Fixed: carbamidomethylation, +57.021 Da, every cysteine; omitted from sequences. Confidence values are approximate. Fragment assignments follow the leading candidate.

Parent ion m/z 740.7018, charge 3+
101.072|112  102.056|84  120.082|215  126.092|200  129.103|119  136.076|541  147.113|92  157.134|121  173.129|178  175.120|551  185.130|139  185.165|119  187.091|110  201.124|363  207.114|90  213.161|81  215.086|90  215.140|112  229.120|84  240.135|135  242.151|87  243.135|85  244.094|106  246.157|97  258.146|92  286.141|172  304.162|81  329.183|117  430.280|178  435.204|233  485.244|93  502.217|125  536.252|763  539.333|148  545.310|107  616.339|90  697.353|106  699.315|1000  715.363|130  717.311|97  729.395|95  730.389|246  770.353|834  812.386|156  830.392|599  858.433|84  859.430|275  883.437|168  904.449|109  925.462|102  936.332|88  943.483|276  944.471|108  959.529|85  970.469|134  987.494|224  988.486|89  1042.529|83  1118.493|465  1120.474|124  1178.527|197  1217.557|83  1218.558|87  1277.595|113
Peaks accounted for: 175.120 = y1, 304.162 = y2, 435.204 = y3, 536.252 = y4, 699.315 = y5, 770.353 = y6, 883.437 = y7, 925.462 = y16 2+, 243.135 = b2, 715.363 = b7, 830.392 = b8, 943.483 = b9, 697.353 = b7-H2O, 812.386 = b8-H2O, 215.140 = a2, 157.134 = int(AL-CO), 185.130 = int(AL), 185.165 = int(IV-CO), 201.124 = int(DI-CO), 213.161 = int(IV), 229.120 = int(DI), 240.135 = int(EK-H2O), 258.146 = int(EK), 102.056 = E immonium, 136.076 = Y immonium
Best candidate: (ac)-ISGASEKDIVHSALAYTMER
Match confidence: 0.85
Other candidates: none of these (prob. 0.15)
Mods: acetylation on the N-terminus; Calculated mass: 2219.0892 Da; Measured neutral mass: 2219.084 Da; Stretches of unproven order: I1-S2, G3-A4, S5-K7, V10-A13

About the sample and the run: Source species: Homo sapiens. Fragmentation was carried out by HCD.